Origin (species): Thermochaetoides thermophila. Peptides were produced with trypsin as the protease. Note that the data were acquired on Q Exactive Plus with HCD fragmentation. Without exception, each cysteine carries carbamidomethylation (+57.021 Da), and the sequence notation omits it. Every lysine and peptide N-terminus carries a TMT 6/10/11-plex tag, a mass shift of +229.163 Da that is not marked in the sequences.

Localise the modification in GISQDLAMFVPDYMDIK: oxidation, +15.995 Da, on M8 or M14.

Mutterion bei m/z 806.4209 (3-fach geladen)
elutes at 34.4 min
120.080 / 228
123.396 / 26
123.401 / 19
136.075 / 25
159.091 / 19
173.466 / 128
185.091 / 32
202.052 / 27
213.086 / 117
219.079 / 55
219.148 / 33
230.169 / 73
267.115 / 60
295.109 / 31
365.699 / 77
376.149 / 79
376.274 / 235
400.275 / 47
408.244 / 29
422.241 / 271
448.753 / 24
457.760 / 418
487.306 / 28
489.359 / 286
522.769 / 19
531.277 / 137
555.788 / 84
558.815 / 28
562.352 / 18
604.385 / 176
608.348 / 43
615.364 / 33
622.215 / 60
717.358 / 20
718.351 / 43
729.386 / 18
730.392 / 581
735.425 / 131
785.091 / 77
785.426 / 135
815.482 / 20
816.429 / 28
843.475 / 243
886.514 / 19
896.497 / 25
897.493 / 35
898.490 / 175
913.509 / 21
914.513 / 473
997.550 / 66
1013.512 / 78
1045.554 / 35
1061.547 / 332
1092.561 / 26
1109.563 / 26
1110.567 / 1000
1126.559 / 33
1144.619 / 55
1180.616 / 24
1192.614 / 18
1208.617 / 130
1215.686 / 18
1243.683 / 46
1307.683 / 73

y5 at 898.490, b8 at 1061.547 and y7 at 1110.567 can be explained by M8 but not by M14. M8 is the modified position, so the peptide reads GISQDLAM[+15.9949]FVPDYMDIK.

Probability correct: 99%
Peak labels:
  120.080 immonium F
  136.075 immonium Y
  185.091 int(PD-28)
  213.086 int(PD)
  219.079 int(AM[+15.9949])
  230.169 whole tag
  267.115 int(M[+15.9949]F-28)
  295.109 int(M[+15.9949]F)
  376.149 int(PDY)
  376.274 y1
  400.275 b2
  487.306 b3
  489.359 y2
  555.788 y7^2
  604.385 y3
  615.364 b4
  622.215 int(PDYMD)
  730.392 b5
  735.425 y4
  785.091 precursor-64^3
  785.426 precursor-64^3 M+1
  815.482 a6
  843.475 b6
  886.514 a7
  896.497 b7-18
  897.493 b7-17
  898.490 y5
  914.513 b7
  997.550 b8-64
  1013.512 y6
  1061.547 b8
  1092.561 y7-18
  1110.567 y7
  1144.619 b9-64
  1180.616 a9
  1192.614 y8-17
  1208.617 b9
  1243.683 b10-64
  1307.683 b10